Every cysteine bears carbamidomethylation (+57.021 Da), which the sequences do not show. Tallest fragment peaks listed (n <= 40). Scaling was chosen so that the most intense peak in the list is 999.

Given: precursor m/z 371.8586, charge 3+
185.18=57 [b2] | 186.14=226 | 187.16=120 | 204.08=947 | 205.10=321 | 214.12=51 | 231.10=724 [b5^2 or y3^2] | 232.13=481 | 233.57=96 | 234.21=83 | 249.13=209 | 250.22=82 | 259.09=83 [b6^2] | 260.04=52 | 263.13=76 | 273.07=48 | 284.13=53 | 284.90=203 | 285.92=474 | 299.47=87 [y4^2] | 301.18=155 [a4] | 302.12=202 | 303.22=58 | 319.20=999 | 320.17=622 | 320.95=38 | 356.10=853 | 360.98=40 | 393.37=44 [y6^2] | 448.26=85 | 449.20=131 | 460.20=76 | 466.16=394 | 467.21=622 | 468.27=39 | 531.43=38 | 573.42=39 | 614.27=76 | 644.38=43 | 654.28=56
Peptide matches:
  ALSGMGHVWR	almost certain
PTMs: none | Precursor error: -0.9 ppm | Explained intensity: 13% | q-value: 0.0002 | Source protein: tRNA (guanine(6)-N(2))-methyltransferase THUMP3 (Thumpd3, P97770) | Protein's organism: Mus musculus

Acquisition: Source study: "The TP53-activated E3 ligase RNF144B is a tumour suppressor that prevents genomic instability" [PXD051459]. Sample origin: Mus musculus. Experimental condition: material: oncogene-expressing (E1A, HRas G12V) mouse embryonic fibroblasts; genotype: Rnf144b knockdown (shRNA); medium: DMEM with 10% FBS. Peptides were produced with trypsin as the protease. Instrument: Orbitrap Eclipse, HCD. MS2 resolution: low (0.5 m/z tolerance).